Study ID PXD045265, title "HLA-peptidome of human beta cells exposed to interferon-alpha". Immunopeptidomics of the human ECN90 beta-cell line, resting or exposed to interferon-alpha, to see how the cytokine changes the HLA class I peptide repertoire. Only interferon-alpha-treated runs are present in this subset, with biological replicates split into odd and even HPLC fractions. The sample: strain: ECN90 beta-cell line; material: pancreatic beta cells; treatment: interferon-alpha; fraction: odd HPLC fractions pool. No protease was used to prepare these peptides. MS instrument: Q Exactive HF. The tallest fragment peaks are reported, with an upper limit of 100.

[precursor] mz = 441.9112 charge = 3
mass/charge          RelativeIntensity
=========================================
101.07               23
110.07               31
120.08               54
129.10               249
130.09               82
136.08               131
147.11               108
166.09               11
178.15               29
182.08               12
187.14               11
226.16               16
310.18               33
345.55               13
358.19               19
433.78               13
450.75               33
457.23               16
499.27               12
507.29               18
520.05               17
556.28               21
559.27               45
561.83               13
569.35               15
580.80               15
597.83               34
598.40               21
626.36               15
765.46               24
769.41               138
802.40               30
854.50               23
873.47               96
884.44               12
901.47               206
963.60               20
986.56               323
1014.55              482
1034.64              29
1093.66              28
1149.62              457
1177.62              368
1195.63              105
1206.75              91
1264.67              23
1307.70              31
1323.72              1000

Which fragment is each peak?
120.08 [b2-NH3++]; 129.10 [y1-H2O]; 130.09 [y1-NH3]; 136.08 [imm Y]; 147.11 [y1]; 310.18 [y2]; 358.19 [b6++]; 499.27 [b9-NH3++]; 559.27 [b5]; 580.80 [b10-NH3++]; 765.46 [y6]; 802.40 [b7]; 873.47 [a8]; 884.44 [b8-NH3]; 901.47 [b8]; 986.56 [a9]; 1014.55 [b9]; 1149.62 [a10]; 1177.62 [b10]; 1323.72 [parent]

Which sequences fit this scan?
1. RVMGDRSVLYK (high, 99%)

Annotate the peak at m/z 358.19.
The annotation at m/z 358.19 is b6++, which stands for the first 6 residues (RVMGDR), charge 2+.

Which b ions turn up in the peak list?
b5, b6, b7, b8, b9 and b10.

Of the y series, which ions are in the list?
y1, y2 and y6.